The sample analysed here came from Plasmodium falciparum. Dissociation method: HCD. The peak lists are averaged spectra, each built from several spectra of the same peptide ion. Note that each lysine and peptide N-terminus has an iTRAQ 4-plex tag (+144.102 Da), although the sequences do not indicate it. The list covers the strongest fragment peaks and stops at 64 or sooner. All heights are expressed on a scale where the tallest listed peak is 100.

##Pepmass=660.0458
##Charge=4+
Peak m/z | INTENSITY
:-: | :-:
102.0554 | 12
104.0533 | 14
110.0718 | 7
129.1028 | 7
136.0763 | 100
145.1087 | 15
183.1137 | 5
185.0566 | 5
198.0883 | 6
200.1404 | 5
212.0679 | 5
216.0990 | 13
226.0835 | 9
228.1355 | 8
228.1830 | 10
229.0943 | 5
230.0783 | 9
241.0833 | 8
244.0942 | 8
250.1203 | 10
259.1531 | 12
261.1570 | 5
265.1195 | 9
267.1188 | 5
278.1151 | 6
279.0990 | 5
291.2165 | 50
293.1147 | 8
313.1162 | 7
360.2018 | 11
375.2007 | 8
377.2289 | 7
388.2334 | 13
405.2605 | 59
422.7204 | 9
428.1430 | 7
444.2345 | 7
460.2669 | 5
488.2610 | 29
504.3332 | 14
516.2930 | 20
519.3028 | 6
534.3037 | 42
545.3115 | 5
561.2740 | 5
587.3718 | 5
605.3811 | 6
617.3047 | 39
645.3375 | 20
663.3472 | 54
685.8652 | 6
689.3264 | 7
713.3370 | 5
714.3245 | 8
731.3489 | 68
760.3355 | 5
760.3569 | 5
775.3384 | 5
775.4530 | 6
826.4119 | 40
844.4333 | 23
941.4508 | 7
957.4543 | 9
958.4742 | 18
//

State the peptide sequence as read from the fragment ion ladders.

With m/z 660.0458 and charge 4+, the precursor has a neutral mass of 2636.154 Da.

Starting from water plus a proton (19.018), the y series reads from the C-terminus:
y1 291.2165: +272.1987 = K(+144.10)
y2 405.2605: +114.0440 = N
y3 534.3037: +129.0432 = E
y4 663.3472: +129.0435 = E
y5 826.4119: +163.0647 = Y
y6 957.4543: +131.0424 = M
How far from the last y ion to MH+? 1679.71 = a gap, not read here

Starting from a proton (1.007), the b series reads from the N-terminus:
b1 259.1531: +258.1458 = N with the terminal +144.10
b2 360.2018: +101.0487 = T
b3 488.2610: +128.0592 = Q
b4 617.3047: +129.0437 = E
b5 731.3489: +114.0442 = N
b6 844.4333: +113.0844 = L/I
b7 958.4742: +114.0409 = N

The complement of y 957.4543 lies 722.24 from b 958.4742: a gap, not read here

These singly charged ions give only part of the sequence: NTQENLN[gap 722.24]MYEENK. L stands for leucine or isoleucine, which have the same mass.

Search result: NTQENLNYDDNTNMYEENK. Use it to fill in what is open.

Gap 722.24 -> YDDNTN (722.251)
The peptide's calculated mass is 2636.154 Da.

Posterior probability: 99%
Peak annotations: 291.22 -> y1; 405.26 -> y2; 534.30 -> y3; 663.35 -> y4; 826.41 -> y5; 957.45 -> y6; 259.15 -> b1; 360.20 -> b2; 488.26 -> b3; 617.30 -> b4; 731.35 -> b5; 844.43 -> b6; 958.47 -> b7; 388.23 -> y2-NH3; 516.29 -> y3-H2O; 645.34 -> y4-H2O; 713.34 -> b5-H2O; 714.32 -> b5-NH3; 941.45 -> b7-NH3; 460.27 -> a3; 198.09 -> internal-NT-H2O; 200.14 -> internal-NL-CO; 216.10 -> internal-NT; 226.08 -> internal-EN-H2O; 228.14 -> internal-NL; 230.08 -> internal-DN; 244.09 -> internal-EN; 250.12 -> internal-NY-CO; 265.12 -> internal-YE-CO; 278.12 -> internal-NY; 279.10 -> internal-YD; 293.11 -> internal-YE; 102.06 -> imm E; 104.05 -> imm M; 136.08 -> imm Y; 145.11 -> tag ion